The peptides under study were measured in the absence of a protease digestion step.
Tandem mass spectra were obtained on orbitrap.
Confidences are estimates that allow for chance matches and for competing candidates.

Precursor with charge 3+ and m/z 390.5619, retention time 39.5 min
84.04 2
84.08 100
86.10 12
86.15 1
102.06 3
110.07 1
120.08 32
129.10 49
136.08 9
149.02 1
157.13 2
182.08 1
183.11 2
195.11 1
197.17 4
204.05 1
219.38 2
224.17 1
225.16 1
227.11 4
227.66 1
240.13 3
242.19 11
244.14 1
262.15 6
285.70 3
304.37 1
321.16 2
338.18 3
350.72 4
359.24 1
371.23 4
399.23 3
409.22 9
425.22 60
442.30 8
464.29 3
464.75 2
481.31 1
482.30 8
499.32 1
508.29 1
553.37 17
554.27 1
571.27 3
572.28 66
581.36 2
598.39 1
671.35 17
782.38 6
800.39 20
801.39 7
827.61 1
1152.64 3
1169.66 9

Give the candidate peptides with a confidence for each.
- KLKEVFSRY: 0.99

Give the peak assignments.
* 84.04 = imm. E-H2O
* 84.08 = imm. K-NH3
* 86.10 = imm. L/I
* 102.06 = imm. E
* 120.08 = imm. F
* 136.08 = imm. Y
* 182.08 = y1
* 224.17 = b2-H2O
* 225.16 = b2-NH3
* 242.19 = b2
* 244.14 = int SR
* 321.16 = y2-NH3
* 338.18 = y2
* 371.23 = int LKE
* 425.22 = y3
* 464.75 = y7²⁺
* 481.31 = b4-H2O
* 482.30 = b4-NH3
* 499.32 = b4
* 554.27 = y4-H2O
* 572.28 = y4
* 581.36 = b5-NH3
* 598.39 = b5
* 671.35 = y5
* 782.38 = y6-H2O
* 800.39 = y6
* 1169.66 = precursor